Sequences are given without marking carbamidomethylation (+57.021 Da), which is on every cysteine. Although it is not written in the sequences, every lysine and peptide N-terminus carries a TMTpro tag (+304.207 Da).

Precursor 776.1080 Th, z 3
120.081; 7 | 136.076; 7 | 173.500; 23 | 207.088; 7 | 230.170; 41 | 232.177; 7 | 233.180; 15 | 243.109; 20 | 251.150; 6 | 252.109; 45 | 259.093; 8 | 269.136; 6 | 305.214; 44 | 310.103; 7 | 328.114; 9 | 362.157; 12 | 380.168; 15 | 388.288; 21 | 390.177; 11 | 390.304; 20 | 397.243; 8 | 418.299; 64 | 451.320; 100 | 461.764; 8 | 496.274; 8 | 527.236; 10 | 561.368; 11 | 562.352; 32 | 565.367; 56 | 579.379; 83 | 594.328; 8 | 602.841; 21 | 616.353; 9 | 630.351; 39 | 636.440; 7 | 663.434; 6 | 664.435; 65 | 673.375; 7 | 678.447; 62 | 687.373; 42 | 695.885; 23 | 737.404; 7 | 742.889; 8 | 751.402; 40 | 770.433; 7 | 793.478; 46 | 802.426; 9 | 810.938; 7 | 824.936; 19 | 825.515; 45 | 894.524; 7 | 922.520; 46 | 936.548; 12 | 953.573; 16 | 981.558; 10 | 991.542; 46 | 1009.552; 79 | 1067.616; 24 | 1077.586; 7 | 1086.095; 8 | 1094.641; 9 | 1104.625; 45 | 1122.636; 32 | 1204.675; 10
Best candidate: LFVEESIHNQFVQK
Est. probability: 99%
Not ruled out: none
Explained intensity: 83% | Backbone bonds with an ion: 13 of 13 | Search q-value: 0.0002
Peak labels: y1 at 451.32, y2 at 579.38, b6 at 1009.55, b3 at 664.44, b1 at 418.30, y3 at 678.45, b2 at 565.37, b4 at 793.48, b5 at 922.52, b6-H2O at 991.54, b7-H2O at 1104.63, y4 at 825.52, internal HN at 252.11, tag ion at 305.21, b9^2 at 687.37, b10^2 at 751.40, b8^2 at 630.35, y2-NH3 at 562.35, b7 at 1122.64, y6 at 1067.62, y7^2 at 602.84, a1 at 390.30, internal NQ at 243.11, b11^2 at 824.94, y5 at 953.57, internal HNQ at 380.17, y5-NH3 at 936.55, y2-H2O at 561.37, internal NQF at 390.18, y7 at 1204.68, a6 at 981.56, internal HNQF at 527.24, a7 at 1094.64, internal EE at 259.09, b10-NH3^2 at 742.89, y7-NH3^2 at 594.33, a3 at 636.44, F immonium at 120.08, p-NH3^3 at 770.43, a5 at 894.52, internal IH at 251.15

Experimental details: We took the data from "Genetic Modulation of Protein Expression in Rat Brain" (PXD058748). The sample comes from Rattus norvegicus. The sample: material: whole brain. Proteins were digested with trypsin. Instrument: Orbitrap Fusion, HCD.